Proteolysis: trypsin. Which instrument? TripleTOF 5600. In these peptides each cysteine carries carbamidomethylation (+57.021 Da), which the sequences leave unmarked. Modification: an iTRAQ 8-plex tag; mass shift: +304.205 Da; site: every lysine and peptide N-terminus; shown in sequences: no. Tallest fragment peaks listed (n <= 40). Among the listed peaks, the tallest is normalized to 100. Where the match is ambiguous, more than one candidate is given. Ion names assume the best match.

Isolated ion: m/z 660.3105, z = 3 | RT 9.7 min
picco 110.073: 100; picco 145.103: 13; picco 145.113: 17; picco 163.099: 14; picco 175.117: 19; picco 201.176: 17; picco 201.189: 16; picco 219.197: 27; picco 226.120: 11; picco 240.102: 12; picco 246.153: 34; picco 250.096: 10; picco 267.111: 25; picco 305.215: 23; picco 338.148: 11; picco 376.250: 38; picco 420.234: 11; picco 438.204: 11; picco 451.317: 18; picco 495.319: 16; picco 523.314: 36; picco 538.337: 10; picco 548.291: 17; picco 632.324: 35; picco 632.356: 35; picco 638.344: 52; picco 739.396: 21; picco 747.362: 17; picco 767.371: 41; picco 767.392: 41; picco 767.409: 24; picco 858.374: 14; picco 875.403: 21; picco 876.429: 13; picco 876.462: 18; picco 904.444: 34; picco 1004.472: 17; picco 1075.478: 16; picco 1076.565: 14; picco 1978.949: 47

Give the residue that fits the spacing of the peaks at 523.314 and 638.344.
The gap amounts to 115.030; the matching residue is asparagine (N) with deamidation at residue mass 115.027.

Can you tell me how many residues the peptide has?
The peptide is 15 residues long.

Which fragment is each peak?
immonium H at 110.073, b3 at 638.344, precursor at 1978.949, b4 at 767.392, b1 at 376.250, b2 at 523.314, y6 at 632.324, y2 at 246.153, b5 at 904.444, int(EH) at 267.111, a4 at 739.396, y1 at 175.117, y7 at 747.362, y9 at 1004.472, a2 at 495.319, int(EHA) at 338.148

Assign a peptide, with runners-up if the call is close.
AFN(deam)EHAEQDGSIEAR (confidence 99%)